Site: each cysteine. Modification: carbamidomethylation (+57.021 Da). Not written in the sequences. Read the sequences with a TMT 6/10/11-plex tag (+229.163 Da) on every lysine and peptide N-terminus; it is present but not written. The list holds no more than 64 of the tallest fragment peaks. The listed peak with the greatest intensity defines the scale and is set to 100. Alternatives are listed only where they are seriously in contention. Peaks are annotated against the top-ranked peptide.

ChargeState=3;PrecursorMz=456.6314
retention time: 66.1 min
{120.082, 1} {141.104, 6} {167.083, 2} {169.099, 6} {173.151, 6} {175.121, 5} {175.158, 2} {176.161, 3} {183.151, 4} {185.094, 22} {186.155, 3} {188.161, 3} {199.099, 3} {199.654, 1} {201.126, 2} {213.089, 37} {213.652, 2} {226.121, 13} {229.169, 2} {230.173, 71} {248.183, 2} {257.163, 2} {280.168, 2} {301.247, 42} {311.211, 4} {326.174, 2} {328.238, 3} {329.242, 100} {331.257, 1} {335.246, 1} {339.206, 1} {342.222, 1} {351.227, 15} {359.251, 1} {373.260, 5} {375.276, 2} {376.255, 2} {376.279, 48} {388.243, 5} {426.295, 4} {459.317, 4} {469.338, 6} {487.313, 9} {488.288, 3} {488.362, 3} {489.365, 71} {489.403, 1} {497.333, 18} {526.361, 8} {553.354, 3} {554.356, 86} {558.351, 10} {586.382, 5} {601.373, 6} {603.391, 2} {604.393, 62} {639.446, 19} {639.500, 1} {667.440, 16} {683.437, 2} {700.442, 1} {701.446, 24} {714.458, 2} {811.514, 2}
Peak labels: 141.104: internal PA-CO, 169.099: internal PA, 185.094: internal PD-CO, 213.089: internal PD, 226.121: internal PAG, 230.173: tag ion, 301.247: a1, 326.174: internal LPD, 329.242: b1, 339.206: internal PAGL, 342.222: y4-H2O^2, 351.227: y4^2, 359.251: y1-NH3, 376.279: y1, 426.295: b2, 469.338: a3, 489.365: y2, 497.333: b3, 526.361: a4, 554.356: b4, 586.382: y3-H2O, 604.393: y3, 639.446: a5, 667.440: b5, 683.437: y4-H2O, 701.446: y4
Best candidate: VPAGLPDLK 0.99
Elemental formula: C58[13C]8H112N12[15N]2O16
Monoisotopic mass: 1366.8590 Da
Error: +9.8 ppm
Bonds covered: 8 of 8
Protein: Biglycan (Bgn, P28653)
Observed mass: 1366.872 Da

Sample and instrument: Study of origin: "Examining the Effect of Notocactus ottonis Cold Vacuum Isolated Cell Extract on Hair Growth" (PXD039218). Conditions of this sample: organism: Mus musculus; material: skin; treatment: vehicle (propylene glycol, ethanol, water); time: 1 week; fraction: 4. Proteolytic enzyme: trypsin. Fragmentation was carried out by HCD, with Q Exactive as the instrument.